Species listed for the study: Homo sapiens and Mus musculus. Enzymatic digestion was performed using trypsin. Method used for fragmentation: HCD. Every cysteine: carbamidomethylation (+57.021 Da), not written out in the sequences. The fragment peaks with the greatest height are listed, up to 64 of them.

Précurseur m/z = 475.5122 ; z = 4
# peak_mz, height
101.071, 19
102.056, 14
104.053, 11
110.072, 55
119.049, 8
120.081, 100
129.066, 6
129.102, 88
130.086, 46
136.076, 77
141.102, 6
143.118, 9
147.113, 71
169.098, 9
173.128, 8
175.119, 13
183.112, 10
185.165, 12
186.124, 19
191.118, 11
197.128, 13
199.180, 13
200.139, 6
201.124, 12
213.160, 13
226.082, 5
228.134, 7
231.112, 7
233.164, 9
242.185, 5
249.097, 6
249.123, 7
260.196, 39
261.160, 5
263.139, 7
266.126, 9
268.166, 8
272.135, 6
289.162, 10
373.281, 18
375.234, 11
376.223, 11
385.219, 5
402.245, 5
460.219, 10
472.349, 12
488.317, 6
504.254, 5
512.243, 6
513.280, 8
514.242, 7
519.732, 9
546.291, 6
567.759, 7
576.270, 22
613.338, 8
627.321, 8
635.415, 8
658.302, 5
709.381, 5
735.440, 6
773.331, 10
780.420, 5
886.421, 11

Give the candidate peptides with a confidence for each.
LDRQNMQHQLYVILK [very strong]

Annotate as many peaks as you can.
Q immonium 101.07, M immonium 104.05, H immonium 110.07, y1-18 129.10, y1-17 130.09, Y immonium 136.08, y1 147.11, int. VI-28 185.17, a2 201.12, int. VI 213.16, y2-18 242.19, y2 260.20, int. YV 263.14, int. QH 266.13, int. DR 272.14, y3 373.28, int. LYV 376.22, b3 385.22, y4 472.35, b8^2 512.24, b4 513.28, b9-17^2 567.76, b9^2 576.27, b5 627.32, y5 635.42, b7 886.42

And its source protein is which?
Centrosomal protein of 55 kDa (Cep55, Q8BT07, Mus musculus), residues 367 to 381.

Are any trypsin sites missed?
Cleavage was missed after R3, for a total of 1.

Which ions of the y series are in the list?
y1, y2, y3, y4 and y5.

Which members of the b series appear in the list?
b3, b4, b5, b7, b8 and b9.